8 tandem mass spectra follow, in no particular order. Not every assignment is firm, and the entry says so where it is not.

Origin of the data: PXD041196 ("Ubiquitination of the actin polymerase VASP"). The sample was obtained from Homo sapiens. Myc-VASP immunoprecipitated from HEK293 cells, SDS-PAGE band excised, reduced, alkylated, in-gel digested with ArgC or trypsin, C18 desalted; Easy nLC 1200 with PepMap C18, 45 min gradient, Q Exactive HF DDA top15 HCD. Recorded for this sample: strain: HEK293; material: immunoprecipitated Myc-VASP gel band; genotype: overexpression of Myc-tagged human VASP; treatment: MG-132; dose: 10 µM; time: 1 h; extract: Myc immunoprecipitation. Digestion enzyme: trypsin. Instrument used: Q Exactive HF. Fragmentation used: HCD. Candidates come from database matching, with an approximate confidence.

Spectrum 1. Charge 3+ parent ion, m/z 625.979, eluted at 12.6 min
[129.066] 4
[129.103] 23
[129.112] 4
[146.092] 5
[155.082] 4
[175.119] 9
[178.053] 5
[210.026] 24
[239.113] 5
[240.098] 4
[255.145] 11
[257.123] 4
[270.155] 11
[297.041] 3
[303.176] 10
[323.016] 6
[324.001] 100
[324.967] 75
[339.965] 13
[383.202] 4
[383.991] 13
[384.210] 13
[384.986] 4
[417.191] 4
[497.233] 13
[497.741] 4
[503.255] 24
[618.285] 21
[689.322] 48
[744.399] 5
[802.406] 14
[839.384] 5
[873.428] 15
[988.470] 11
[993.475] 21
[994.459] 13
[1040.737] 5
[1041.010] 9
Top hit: KQC[Carbamidomethyl]KNVQDAIADAEQR via the M+2 peak
ID confidence: probable, 95%
Alternative assignments: none close
Explained peaks: 689.322 y6, 503.255 y4, 618.285 y5, 802.406 y7, 988.470 y9, 303.176 y2, 175.119 y1, 129.112 immonium R, 417.191 b3

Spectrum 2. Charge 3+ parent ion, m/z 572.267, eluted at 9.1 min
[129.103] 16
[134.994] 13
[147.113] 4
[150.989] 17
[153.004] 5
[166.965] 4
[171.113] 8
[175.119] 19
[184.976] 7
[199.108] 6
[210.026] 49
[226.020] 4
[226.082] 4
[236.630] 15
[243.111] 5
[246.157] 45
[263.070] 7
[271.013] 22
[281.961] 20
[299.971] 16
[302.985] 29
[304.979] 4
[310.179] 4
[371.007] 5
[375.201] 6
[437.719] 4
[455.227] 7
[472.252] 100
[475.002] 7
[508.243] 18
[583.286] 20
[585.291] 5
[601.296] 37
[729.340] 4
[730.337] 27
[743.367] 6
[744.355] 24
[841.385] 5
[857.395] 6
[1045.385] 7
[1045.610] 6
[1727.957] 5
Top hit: TPKDE[Methyl]SANQEEPEAR
ID confidence: possible, 40%
Alternative assignments: TPKD[Methyl]ESANQEEPEAR - unlikely, 35%; TPK[Methyl]DESANQEEPEAR - unlikely, 10%
The peaks do not settle the modification site.
Explained peaks, taking the likeliest candidate: 472.252 y4, 246.157 y2, 601.296 y5, 730.337 y6, 583.286 y5-H2O, 175.119 y1, 236.630 y4++, 171.113 a2, 455.227 y4-NH3, 375.201 y3, 199.108 b2, 857.395 b8, 243.111 internal NQ, 585.291 b5, 310.179 b3-NH3

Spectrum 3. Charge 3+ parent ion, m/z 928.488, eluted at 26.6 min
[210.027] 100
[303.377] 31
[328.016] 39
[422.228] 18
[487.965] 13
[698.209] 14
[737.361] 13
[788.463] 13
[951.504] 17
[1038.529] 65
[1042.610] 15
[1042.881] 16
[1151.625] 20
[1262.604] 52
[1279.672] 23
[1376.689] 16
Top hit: NNPVHLITEEDLKQISTLESVSTSK via the M+1 peak
ID confidence: probable, 90%
Alternative assignments: none close
Explained peaks: 1038.529 y10, 1262.604 b11, 1279.672 y12, 1151.625 y11, 422.228 y4, 951.504 y9, 737.361 y7

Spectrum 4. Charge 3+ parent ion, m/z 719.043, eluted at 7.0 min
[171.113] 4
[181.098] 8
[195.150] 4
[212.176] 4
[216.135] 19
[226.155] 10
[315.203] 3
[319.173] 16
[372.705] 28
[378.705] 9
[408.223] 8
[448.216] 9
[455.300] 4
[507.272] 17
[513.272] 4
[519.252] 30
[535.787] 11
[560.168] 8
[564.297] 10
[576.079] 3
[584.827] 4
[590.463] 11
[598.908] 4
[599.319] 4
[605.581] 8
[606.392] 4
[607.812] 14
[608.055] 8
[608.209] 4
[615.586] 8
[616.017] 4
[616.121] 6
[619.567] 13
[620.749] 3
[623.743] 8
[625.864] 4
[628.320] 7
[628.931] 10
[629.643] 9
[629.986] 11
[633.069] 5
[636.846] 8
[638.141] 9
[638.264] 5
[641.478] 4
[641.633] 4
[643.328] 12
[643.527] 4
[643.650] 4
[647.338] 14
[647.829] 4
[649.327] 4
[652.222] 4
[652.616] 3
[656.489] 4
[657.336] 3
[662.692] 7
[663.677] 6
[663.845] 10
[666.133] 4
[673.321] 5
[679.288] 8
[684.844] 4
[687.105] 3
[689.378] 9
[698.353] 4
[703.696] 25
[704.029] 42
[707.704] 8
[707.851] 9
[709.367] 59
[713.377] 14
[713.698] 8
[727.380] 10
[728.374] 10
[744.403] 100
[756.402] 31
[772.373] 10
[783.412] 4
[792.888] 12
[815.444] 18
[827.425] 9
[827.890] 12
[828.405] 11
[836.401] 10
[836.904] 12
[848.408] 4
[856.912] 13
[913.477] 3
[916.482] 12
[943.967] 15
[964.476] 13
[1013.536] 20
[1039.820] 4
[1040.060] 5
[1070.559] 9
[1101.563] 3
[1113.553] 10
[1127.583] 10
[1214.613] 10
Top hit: VSGNNSPSLSNGGFKPSRPPR
ID confidence: unlikely, 30%
Alternative assignments: GPPGPQGPPGSPGRAGAVGTPGER via the M+2 peak - unlikely, 5%; other - likely, 65%
The evidence is split between these peptides.
Explained peaks, taking the likeliest candidate: 216.135 a3, 772.373 b16++

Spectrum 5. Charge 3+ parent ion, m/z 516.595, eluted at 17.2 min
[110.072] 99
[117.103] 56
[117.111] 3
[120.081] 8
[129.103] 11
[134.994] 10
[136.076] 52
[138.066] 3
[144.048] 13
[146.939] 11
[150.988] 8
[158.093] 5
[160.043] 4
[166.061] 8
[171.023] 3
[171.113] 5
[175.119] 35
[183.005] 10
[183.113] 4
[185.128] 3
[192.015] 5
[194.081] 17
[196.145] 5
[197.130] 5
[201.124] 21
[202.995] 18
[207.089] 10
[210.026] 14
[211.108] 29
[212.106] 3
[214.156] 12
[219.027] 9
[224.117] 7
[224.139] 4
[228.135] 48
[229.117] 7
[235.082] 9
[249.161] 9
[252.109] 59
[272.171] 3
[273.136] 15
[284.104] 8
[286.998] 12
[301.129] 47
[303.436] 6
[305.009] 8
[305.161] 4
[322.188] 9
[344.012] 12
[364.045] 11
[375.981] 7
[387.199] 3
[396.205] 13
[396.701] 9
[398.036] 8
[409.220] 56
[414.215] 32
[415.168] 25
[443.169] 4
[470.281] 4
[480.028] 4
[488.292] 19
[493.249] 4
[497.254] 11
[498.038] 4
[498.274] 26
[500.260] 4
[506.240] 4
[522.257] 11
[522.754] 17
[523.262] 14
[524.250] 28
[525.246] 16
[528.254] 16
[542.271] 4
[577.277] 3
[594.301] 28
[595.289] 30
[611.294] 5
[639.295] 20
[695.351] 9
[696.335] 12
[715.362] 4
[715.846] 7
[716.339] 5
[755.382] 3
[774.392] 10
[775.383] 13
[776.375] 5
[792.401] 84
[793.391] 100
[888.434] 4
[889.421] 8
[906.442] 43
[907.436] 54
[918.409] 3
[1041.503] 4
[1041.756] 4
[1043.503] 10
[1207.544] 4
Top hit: VQIYHNPTANSFR via the M+1 peak
ID confidence: probable, 85%
Alternative assignments: other - unlikely, 15%
Explained peaks: 110.072 immonium H, 792.401 y7, 409.220 y3, 136.076 immonium Y, 228.135 b2, 906.442 y8, 175.119 y1, 414.215 internal IYH, 211.108 b2-NH3, 594.301 y5, 522.754 y9++ iso1, 528.254 internal IYHN, 523.262 y4, 775.383 y7-NH3, 522.257 y9++, 774.392 y7-H2O, 1043.503 y9, 695.351 y6, 322.188 y2, 396.701 y7++, 889.421 y8-NH3, 120.081 immonium F, 715.846 y12-NH3++, 158.093 y1-NH3, 506.240 y4-NH3, 715.362 y12-H2O++, 542.271 internal QIYH, 305.161 y2-NH3, 888.434 y8-H2O, 577.277 y5-NH3, 755.382 b6

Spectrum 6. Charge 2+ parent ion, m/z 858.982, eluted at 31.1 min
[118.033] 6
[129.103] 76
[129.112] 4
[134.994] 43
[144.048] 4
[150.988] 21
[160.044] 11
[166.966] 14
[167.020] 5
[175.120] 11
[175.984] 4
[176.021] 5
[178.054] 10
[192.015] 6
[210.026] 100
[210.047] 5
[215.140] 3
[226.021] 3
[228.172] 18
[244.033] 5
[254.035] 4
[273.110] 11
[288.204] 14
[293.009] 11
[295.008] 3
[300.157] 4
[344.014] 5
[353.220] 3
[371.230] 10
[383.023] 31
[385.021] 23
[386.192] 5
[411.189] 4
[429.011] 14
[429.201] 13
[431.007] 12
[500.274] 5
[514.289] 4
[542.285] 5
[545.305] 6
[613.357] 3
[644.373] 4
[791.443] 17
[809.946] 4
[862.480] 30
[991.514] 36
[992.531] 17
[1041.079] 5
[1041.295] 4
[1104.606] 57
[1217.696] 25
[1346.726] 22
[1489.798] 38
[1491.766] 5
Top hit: VKE[Methyl]EIIEAFVQELR
ID confidence: probable, 90%
Alternative assignments: none close
Explained peaks: 1104.606 y9, 1489.798 y12, 991.514 y8, 862.480 y7, 1217.696 y10, 1346.726 y11, 228.172 b2, 791.443 y6, 288.204 y2, 175.120 y1, 371.230 b3, 545.305 y4, 386.192 internal E[Methyl]EI, 500.274 b4, 514.289 internal KE[Methyl]EI, 129.112 immonium R, 644.373 y5, 613.357 b5, 353.220 b3-H2O

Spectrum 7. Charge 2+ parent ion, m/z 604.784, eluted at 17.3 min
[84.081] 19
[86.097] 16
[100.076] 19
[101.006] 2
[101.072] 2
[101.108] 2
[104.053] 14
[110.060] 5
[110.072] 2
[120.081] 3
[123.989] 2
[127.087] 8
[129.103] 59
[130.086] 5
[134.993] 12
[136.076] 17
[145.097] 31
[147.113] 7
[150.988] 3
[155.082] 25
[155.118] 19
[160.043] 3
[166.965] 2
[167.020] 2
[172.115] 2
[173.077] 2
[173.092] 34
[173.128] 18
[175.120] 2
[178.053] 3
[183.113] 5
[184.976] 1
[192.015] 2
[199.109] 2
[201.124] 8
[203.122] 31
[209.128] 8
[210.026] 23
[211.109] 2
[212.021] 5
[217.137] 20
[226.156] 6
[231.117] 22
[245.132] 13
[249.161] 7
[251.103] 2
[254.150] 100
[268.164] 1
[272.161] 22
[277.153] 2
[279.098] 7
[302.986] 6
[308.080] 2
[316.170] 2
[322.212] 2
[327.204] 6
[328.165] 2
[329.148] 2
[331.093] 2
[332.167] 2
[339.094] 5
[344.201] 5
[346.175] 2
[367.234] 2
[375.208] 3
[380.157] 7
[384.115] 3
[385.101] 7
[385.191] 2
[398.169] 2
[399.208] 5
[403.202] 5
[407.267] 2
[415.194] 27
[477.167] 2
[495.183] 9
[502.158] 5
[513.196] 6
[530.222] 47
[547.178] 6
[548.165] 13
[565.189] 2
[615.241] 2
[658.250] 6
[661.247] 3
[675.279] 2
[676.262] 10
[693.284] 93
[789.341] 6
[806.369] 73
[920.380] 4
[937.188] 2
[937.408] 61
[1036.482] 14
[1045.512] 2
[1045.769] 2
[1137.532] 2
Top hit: ATVMLYDD[Dehydrated]GNK
ID confidence: probable, 85%
Alternative assignments: other - unlikely, 15%
Explained peaks: 254.150 b3-H2O, 693.284 y6, 806.369 y7, 937.408 y8, 129.103 y1-H2O, 530.222 y5, 173.092 b2, 145.097 a2, 203.122 internal VM-CO, 415.194 y4, 155.082 b2-H2O, 231.117 internal VM, 272.161 b3, 217.137 internal ML-CO, 84.081 immonium K-NH3, 173.128 internal TV-CO, 136.076 immonium Y, 86.097 immonium L/I, 1036.482 y9, 104.053 immonium M, 245.132 internal ML, 676.262 y6-NH3, 201.124 internal TV, 249.161 internal LY-CO, 279.098 internal YD, 147.113 y1, 513.196 y5-NH3, 789.341 y7-NH3, 403.202 b4, 183.113 internal TV-H2O, 344.201 internal VML, 130.086 y1-NH3, 920.380 y8-NH3, 375.208 a4, 384.115 internal DD[Dehydrated]GN, 1137.532 y10, 332.167 internal TVM, 277.153 internal LY, 101.108 immonium K, 675.279 y6-H2O, 251.103 internal YD-CO, 398.169 y4-NH3, 385.191 b4-H2O

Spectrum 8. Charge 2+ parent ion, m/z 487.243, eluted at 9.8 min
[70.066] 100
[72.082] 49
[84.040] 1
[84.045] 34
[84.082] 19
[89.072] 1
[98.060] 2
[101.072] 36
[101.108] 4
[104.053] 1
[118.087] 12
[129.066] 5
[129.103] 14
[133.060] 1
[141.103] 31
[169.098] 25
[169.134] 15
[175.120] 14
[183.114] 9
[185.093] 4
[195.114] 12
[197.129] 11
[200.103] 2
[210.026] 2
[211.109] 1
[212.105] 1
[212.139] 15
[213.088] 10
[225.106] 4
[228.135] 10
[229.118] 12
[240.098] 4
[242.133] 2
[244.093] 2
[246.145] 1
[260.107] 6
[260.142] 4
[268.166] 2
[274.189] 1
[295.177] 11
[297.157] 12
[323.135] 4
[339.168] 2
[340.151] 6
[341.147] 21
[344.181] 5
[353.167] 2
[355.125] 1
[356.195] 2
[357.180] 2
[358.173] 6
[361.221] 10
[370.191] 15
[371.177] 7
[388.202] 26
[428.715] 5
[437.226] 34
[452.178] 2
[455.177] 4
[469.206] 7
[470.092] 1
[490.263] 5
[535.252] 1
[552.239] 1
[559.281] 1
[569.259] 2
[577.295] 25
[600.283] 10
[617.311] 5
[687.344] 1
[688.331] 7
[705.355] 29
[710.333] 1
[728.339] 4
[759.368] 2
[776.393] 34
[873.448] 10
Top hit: KMQPDQQV
ID confidence: confident, 98%
Alternative assignments: none close
Explained peaks: 70.066 immonium P, 72.082 immonium V, 101.072 immonium Q, 84.045 immonium Q-NH3, 388.202 b3, 341.147 internal QPD, 84.082 immonium K-NH3, 370.191 b3-H2O, 118.087 y1, 229.118 y2-NH3, 228.135 y2-H2O, 600.283 b5, 371.177 b3-NH3, 469.206 internal QPDQ, 101.108 a1, 260.142 b2, 728.339 b6, 569.259 y5-NH3, 356.195 y3-H2O, 357.180 y3-NH3, 242.133 b2-H2O, 710.333 b6-H2O, 104.053 immonium M, 246.145 y2